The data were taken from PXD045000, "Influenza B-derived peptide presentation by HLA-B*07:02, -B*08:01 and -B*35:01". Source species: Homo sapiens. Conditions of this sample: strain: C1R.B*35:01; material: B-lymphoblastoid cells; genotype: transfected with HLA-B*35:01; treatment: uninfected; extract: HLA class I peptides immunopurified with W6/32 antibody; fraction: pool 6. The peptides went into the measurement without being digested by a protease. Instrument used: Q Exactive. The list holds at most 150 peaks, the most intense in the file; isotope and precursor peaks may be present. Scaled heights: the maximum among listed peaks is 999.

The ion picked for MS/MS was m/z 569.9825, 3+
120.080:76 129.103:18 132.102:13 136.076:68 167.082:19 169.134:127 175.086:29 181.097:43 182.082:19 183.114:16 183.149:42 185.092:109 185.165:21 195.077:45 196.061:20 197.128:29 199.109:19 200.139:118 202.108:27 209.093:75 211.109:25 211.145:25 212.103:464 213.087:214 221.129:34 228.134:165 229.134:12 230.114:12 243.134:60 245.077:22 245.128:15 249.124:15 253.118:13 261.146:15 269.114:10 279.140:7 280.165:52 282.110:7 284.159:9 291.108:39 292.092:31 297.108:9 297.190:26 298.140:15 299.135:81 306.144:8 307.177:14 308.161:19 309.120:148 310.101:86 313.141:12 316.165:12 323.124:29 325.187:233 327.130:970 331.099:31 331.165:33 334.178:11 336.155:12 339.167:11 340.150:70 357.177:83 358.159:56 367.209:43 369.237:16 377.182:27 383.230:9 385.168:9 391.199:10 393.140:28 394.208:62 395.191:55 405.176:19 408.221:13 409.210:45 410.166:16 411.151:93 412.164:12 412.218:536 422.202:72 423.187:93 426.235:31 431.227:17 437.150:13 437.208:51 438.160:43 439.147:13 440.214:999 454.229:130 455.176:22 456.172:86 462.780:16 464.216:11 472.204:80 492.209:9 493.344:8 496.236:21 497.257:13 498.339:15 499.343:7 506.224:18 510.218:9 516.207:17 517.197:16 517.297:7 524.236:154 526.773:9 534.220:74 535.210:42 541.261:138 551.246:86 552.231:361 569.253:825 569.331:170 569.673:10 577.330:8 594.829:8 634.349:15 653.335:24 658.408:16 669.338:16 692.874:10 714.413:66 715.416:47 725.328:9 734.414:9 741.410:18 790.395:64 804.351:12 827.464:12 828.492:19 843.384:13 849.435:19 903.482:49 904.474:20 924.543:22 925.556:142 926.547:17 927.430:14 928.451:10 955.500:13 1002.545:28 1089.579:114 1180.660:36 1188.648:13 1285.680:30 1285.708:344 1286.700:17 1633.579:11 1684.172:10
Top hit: EPPVPVSVLHRFPFS [probable, 90%]
Elemental formula: C82H122N20O20; Calculated monoisotopic mass: 1706.9144 Da; Share of listed intensity explained: 9%; Bond coverage: 9 of 14; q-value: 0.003; Protein match: Polyamine-transporting ATPase 13A2 (ATP13A2, Q9NQ11); Precursor neutral mass: 1706.926 Da; Residues the ladder does not order: E1-P2, P3-V4, R11-P13, F14-S15
Fragment annotation:
- 120.08: F immonium
- 199.11: a2
- 209.09: b2-H2O
- 253.12: y2
- 306.14: b3-H2O
- 594.83: y10++
- 634.35: y11-H2O++
- 653.34: y5
- 741.41: y13++
- 790.40: y6
- 903.48: y7
- 1002.55: y8
- 1089.58: y9
- 1188.65: y10
- 1285.71: y11